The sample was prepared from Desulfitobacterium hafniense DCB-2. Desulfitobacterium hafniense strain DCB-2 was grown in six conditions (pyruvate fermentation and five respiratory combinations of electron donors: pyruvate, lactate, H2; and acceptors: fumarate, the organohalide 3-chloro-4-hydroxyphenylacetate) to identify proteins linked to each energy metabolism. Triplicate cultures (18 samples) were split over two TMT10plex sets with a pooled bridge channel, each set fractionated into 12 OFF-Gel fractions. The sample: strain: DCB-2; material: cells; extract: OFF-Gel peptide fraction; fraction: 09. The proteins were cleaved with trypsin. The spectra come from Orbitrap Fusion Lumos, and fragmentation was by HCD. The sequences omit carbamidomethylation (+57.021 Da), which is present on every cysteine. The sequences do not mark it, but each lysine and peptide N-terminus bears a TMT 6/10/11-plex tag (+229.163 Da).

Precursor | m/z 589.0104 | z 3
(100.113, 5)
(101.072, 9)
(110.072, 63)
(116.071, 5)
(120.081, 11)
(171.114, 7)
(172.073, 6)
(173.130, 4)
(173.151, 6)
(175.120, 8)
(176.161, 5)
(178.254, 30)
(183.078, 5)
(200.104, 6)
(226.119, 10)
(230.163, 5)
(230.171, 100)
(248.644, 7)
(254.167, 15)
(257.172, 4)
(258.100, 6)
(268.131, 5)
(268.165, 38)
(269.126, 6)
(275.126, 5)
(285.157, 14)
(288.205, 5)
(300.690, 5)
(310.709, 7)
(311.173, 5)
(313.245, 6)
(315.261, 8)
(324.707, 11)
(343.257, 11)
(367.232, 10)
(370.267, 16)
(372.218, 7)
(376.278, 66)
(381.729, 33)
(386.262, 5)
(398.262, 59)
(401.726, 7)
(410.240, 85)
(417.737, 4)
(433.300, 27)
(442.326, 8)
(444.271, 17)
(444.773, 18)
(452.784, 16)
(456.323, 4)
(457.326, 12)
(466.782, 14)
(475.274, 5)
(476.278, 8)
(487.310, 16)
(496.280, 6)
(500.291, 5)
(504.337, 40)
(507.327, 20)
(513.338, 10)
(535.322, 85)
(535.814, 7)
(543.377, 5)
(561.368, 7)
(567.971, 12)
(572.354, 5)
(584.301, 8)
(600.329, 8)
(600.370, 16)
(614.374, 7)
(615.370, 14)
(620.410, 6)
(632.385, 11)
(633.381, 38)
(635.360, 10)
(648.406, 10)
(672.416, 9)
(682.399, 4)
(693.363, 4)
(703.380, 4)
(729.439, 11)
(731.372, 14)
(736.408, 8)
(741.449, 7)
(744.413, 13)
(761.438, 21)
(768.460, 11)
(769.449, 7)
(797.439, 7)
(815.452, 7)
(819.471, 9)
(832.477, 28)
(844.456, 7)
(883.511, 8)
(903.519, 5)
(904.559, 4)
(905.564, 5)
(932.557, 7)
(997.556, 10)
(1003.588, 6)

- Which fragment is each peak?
  m/z 376.278: y(1)
m/z 513.338: y(2)
m/z 257.172: y(2)++
m/z 600.370: y(3)
m/z 300.690: y(3)++
m/z 768.460: y(5)
m/z 343.257: b(1)
m/z 442.326: b(2)
m/z 543.377: b(3)
m/z 672.416: b(4)
m/z 729.439: b(5)
m/z 883.511: b(7)
m/z 997.556: b(8)
m/z 315.261: a(1)
m/z 110.072: imm. H
m/z 230.171: cleaved tag

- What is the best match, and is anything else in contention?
  IVTEGPGNPASHK - almost certain

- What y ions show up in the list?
  y1, y2, y3 and y5.

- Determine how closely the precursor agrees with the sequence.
  Since the calculated m/z is 589.0051, the error works out to +8.9 ppm.

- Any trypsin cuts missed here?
  Zero missed sites.

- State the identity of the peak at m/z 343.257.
  m/z 343.257 = b(1); the first residue (I), charge 1+.